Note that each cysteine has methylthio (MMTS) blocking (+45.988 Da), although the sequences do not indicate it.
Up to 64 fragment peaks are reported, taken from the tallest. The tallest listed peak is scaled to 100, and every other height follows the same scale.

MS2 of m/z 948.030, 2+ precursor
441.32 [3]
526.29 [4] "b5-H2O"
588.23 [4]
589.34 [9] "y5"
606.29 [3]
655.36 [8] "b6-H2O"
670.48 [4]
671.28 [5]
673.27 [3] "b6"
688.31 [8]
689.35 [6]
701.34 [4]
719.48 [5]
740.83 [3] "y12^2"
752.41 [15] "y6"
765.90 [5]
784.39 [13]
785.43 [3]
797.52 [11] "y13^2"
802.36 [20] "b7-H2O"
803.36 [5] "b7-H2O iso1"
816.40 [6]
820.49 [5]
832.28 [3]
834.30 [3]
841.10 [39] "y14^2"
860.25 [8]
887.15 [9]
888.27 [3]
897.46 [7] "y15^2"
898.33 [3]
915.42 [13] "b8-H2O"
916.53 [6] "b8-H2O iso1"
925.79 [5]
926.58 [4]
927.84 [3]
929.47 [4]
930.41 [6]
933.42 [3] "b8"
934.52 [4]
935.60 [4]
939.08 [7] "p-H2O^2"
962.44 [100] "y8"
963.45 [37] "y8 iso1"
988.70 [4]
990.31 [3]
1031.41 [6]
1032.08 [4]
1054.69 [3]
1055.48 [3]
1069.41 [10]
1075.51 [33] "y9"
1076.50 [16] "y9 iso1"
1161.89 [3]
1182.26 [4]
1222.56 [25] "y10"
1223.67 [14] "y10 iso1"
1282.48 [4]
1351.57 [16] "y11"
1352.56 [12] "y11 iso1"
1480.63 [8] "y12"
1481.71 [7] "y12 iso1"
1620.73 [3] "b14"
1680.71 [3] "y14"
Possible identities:
1. TISLEEFLPIYSQVKK: 99%
Mods: none; Molecular formula: C89H143N19O26; Matched intensity: 71%; Bond coverage: 11 of 15; Source protein: Myosin light chain alkali (BEMITA_LOCUS13167, A0A9P0AHW2); Residues: 31-46; Organism: Bemisia tabaci; Order taken from the database: P9-I10, S12-V14

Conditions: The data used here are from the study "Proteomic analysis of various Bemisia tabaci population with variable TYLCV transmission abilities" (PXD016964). Biological source: Bemisia tabaci. Adults ground in liquid nitrogen, TCA-acetone precipitation, urea solubilisation, DTT reduction, MMTS blocking, trypsin digestion, SPE desalting; nanoLC C18 on LTQ Orbitrap Velos, top-10 DDA, triplicate injections with blanks. Digested with trypsin. Source instrument: LTQ Orbitrap Velos. The fragment scans are low resolution (about ±0.5 m/z).